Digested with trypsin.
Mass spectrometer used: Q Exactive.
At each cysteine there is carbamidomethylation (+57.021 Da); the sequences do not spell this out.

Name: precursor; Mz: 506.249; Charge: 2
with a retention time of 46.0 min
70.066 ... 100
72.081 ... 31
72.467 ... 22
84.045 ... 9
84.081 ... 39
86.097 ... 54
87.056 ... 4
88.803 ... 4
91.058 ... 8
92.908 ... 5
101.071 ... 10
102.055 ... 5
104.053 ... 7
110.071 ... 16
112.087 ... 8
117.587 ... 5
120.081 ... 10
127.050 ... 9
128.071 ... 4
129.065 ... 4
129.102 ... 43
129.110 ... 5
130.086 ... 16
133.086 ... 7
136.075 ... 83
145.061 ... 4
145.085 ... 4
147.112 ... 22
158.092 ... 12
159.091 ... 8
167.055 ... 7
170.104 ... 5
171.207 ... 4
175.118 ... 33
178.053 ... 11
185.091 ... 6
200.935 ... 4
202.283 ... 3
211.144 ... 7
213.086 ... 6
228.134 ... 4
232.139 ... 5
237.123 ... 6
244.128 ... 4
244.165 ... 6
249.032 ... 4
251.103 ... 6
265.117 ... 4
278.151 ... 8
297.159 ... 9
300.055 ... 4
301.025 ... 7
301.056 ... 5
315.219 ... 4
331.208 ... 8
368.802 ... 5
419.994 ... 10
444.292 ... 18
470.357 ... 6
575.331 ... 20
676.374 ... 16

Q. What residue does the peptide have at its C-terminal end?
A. R, that is, arginine.

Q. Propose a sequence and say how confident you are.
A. GDYTMLVGR
Certainty: almost certain, 99%

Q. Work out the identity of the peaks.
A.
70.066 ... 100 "n/a"
72.081 ... 31 "immonium V"
72.467 ... 22 "n/a"
84.045 ... 9 "n/a"
84.081 ... 39 "n/a"
86.097 ... 54 "immonium L/I"
87.056 ... 4 "n/a"
88.803 ... 4 "n/a"
91.058 ... 8 "n/a"
92.908 ... 5 "n/a"
101.071 ... 10 "n/a"
102.055 ... 5 "n/a"
104.053 ... 7 "immonium M"
110.071 ... 16 "n/a"
112.087 ... 8 "immonium R-17"
117.587 ... 5 "n/a"
120.081 ... 10 "n/a"
127.050 ... 9 "n/a"
128.071 ... 4 "n/a"
129.065 ... 4 "n/a"
129.102 ... 43 "n/a"
129.110 ... 5 "n/a"
130.086 ... 16 "n/a"
133.086 ... 7 "n/a"
136.075 ... 83 "immonium Y"
145.061 ... 4 "a2"
145.085 ... 4 "n/a"
147.112 ... 22 "n/a"
158.092 ... 12 "y1-17"
159.091 ... 8 "n/a"
167.055 ... 7 "n/a"
170.104 ... 5 "n/a"
171.207 ... 4 "n/a"
175.118 ... 33 "y1"
178.053 ... 11 "n/a"
185.091 ... 6 "n/a"
200.935 ... 4 "n/a"
202.283 ... 3 "n/a"
211.144 ... 7 "n/a"
213.086 ... 6 "n/a"
228.134 ... 4 "n/a"
232.139 ... 5 "y2"
237.123 ... 6 "n/a"
244.128 ... 4 "n/a"
244.165 ... 6 "n/a"
249.032 ... 4 "n/a"
251.103 ... 6 "n/a"
265.117 ... 4 "n/a"
278.151 ... 8 "n/a"
297.159 ... 9 "n/a"
300.055 ... 4 "n/a"
301.025 ... 7 "n/a"
301.056 ... 5 "n/a"
315.219 ... 4 "n/a"
331.208 ... 8 "y3"
368.802 ... 5 "n/a"
419.994 ... 10 "n/a"
444.292 ... 18 "y4"
470.357 ... 6 "n/a"
575.331 ... 20 "y5"
676.374 ... 16 "y6"

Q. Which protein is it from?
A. Pup--protein ligase (NITMOv2_0805, A0A0K2G8H4), residues 349 to 357.

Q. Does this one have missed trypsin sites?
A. No, none.